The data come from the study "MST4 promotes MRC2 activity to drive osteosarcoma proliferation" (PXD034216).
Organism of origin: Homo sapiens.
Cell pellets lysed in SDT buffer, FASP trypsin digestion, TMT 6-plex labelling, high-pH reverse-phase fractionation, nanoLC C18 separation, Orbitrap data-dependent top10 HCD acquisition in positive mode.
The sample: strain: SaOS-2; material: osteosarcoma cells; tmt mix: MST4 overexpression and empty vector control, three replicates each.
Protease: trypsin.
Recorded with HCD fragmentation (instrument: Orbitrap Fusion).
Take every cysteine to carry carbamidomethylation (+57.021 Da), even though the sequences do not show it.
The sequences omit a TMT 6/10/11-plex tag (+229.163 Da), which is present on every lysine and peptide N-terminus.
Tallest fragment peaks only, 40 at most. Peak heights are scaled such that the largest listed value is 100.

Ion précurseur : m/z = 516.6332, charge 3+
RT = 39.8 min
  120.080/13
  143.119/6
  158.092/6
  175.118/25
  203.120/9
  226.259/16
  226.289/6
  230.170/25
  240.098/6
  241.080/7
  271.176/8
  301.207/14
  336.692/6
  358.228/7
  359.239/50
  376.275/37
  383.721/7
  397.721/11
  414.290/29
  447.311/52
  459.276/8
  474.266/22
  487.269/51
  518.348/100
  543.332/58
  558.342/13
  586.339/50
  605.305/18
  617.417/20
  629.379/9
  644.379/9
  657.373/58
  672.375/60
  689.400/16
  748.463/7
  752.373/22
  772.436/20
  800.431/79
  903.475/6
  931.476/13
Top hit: AIEEQMVAAK (confidence 0.99)
Formula: C62[13C]8H120N14[15N]2O20S; Intensity explained: 54%; Bond coverage: 9 of 9; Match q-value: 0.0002; Protein: RNA cytidine acetyltransferase (NAT10, Q9H0A0); Order not fixed by the main ion series: none
Ion assignments:
- y1 +K, 376.275
- y2 +A, 447.311
- y3 +A, 518.348
- y4 +V, 617.417
- y5 +M, 748.463
- b1 +A, 301.207
- b2 +I, 414.290
- b3 +E, 543.332
- b4 +E, 672.375
- b5 +Q, 800.431
- b6 +M, 931.476
- a4, 644.379
- a5, 772.436
- a6, 903.475
- whole tag, 230.170